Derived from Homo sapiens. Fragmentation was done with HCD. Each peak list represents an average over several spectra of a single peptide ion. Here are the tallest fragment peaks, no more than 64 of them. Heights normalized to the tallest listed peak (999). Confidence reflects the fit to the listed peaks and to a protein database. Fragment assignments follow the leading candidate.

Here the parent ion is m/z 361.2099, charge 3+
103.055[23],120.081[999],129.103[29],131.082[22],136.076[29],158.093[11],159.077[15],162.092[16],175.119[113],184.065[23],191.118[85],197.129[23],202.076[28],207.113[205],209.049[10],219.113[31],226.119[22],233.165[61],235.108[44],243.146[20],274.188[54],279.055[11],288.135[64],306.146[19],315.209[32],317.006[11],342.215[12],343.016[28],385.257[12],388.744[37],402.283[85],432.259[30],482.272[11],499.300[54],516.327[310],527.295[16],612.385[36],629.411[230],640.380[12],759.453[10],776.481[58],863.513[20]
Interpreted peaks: 175.12 = y1 +R, 274.19 = y2 +V, 402.28 = y3 +K, 516.33 = y4 +N, 629.41 = y5 +I, 315.21 = y5++, 776.48 = y6 +F, 388.74 = y6++, 863.51 = y7 +S, 432.26 = y7++, 219.11 = b2 +FA, 306.15 = b3 +S, 158.09 = y1-NH3, 385.26 = y3-NH3, 499.30 = y4-NH3, 612.39 = y5-NH3, 759.45 = y6-NH3, 288.14 = b3-H2O, 191.12 = a2, 131.08 = internal-AS-CO, 159.08 = internal-AS, 207.11 = internal-SF-CO, 235.11 = internal-SF, 243.15 = internal-NK, 342.22 = internal-NKV, 120.08 = Imm-F
Top hit: FASFINKVR
Certainty: near certain
Runners-up: n/a
Formula: C51H80N14O12
Calculated mass: 1080.6080 Da
Species: Homo sapiens
Residues the ladder does not order: F1-A2